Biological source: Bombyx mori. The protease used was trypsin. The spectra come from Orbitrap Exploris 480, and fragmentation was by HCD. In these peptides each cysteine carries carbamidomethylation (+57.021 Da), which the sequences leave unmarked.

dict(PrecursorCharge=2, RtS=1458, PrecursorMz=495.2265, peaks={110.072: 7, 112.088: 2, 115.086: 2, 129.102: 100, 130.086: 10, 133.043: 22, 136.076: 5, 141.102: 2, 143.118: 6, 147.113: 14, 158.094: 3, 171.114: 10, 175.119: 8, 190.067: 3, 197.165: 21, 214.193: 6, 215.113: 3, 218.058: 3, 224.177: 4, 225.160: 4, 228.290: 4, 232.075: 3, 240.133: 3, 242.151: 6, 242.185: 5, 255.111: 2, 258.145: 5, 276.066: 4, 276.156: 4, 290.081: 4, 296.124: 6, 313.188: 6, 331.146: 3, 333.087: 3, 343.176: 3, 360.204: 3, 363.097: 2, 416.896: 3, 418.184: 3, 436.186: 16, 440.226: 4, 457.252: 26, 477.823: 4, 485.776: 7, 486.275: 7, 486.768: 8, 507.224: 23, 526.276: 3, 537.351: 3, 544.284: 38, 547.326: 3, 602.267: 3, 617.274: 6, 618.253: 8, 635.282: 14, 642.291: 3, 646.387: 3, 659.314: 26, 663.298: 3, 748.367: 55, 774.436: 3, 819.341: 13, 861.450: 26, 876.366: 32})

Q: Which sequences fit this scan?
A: LGCDSPANR
Est. probability: 99%

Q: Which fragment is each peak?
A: immonium R-NH3 = 112.088 | immonium C(cam) = 133.043 | a2 = 143.118 | y1-NH3 = 158.094 | b2 = 171.114 | y1 = 175.119 | b3 = 331.146 | int. GCD = 333.087 | y3-NH3 = 343.176 | y3 = 360.204 | int. CDS = 363.097 | y4-NH3 = 440.226 | y4 = 457.252 | y5-H2O = 526.276 | y5 = 544.284 | y6-NH3 = 642.291 | y6 = 659.314 | y7 = 819.341 | y8 = 876.366
Probable second peptide in the scan: KILQACEK (2+), giving y1 = 147.113 | b2 = 242.185 | y2 = 276.156 | y3 = 436.186 | y4 = 507.224 | y5 = 635.282 | y6 = 748.367 | y7 = 861.450